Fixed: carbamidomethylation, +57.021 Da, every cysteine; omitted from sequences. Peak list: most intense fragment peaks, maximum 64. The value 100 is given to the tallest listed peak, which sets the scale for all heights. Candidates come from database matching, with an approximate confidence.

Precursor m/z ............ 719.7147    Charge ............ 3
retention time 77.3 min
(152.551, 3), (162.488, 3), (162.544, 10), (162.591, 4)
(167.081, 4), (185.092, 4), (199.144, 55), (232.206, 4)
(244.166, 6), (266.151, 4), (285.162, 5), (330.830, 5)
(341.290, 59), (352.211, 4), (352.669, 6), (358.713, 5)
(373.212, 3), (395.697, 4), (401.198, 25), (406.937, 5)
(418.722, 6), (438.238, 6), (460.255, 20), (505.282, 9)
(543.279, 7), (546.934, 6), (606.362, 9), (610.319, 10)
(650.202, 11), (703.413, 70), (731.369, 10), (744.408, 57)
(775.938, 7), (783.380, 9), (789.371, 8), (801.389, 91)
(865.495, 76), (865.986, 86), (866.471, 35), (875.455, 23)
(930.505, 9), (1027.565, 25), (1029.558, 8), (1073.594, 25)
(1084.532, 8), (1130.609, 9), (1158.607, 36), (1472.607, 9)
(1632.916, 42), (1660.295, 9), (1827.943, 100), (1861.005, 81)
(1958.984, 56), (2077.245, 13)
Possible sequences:
1. VVMPPRPPAQPSVPPPVS[Phospho]PK 90%
Mods: phosphorylation on S18
Mass error: +0.2 ppm
Bond coverage: 7 of 19
Protein match: Phospholipid phosphatase-related protein type 3 (plppr3, A0A6P6QAI1)
Position in protein: 469-488
Measured neutral mass: 2156.122 Da
Assigned peaks: {"1827.943": "y17", "801.389": "y7", "1861.005": "y18-H3PO4", "865.495": "y17-H3PO4++", "703.413": "y7-H3PO4", "1958.984": "y18", "199.144": "b2", "1632.916": "y16-H3PO4", "401.198": "y7++", "1073.594": "b10", "783.380": "y7-H2O", "606.362": "y6-H3PO4", "1084.532": "y10", "775.938": "b15++", "244.166": "y2", "352.669": "y6++", "352.211": "y7-H3PO4++", "185.092": "int. PS", "167.081": "int. PS-H2O", "266.151": "int. PPA"}

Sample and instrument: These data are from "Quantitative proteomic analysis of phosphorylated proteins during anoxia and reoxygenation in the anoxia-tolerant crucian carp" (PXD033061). The sample material stems from Carassius carassius. The study asks how protein phosphorylation in the brain and liver of the anoxia-tolerant crucian carp changes during anoxia and reoxygenation. Fish were kept 5 days in normoxia, 5 days in anoxia, or 5 days in anoxia followed by 1 day of reoxygenation, and phosphopeptides were quantified label-free. This deposit holds only brain runs. Conditions of this sample: material: brain; extract: phosphopeptides (TiO2 enrichment). Digestion protease: trypsin. Note that the instrument was Q Exactive.